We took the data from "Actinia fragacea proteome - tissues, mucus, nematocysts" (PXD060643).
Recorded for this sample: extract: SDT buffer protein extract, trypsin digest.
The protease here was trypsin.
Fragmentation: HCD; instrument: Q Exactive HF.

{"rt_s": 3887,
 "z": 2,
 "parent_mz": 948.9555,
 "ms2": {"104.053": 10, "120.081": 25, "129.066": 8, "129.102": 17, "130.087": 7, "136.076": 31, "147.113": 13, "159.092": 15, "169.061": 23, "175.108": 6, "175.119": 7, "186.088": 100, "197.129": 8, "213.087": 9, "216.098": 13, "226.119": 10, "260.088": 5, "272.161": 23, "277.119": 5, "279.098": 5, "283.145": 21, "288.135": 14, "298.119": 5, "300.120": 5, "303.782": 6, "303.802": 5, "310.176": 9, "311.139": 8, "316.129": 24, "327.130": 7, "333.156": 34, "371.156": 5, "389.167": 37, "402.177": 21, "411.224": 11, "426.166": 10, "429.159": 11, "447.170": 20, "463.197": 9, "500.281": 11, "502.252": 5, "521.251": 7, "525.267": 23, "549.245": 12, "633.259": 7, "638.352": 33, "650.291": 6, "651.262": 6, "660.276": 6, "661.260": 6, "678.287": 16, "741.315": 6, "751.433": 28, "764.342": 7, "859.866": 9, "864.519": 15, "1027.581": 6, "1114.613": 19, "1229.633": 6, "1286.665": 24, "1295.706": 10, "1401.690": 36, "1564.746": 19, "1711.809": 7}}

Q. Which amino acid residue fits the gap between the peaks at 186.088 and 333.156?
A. The peaks are 147.068 apart, matching phenylalanine (F) with residue mass 147.068.

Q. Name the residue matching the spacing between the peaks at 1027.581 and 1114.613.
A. Observed 87.032, residue mass 87.032, matched to serine (S).

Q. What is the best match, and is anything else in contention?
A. GQFYDGDSYIILNTYK (very strong, 99%)

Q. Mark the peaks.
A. b2 (186.088) | y12 (1401.690) | b3 (333.156) | y5 (638.352) | immonium Y (136.076) | y6 (751.433) | immonium F (120.081) | b3-17 (316.129) | y11 (1286.665) | b2-17 (169.061) | y4 (525.267) | FY-28 internal (283.145) | y13 (1564.746) | y9 (1114.613) | y1-18 (129.102) | y7 (864.519) | NT internal (216.098) | y1 (147.113) | y3 (411.224) | FYD internal (426.166) | y2 (310.176) | FY internal (311.139) | y14 (1711.809) | y1-17 (130.087) | y8 (1027.581) | y10 (1229.633) | YD internal (279.098) | GDS internal (260.088)

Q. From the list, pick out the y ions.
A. y1, y2, y3, y4, y5, y6, y7, y8, y9, y10, y11, y12, y13 and y14.

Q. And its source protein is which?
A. Gelsolin-like protein 1 (LOC116300251, A0A6P8IEX9, Actinia tenebrosa), residues 67 to 82.

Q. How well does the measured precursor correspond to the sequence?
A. Calculation gives m/z 948.9543, hence an error of +1.2 ppm.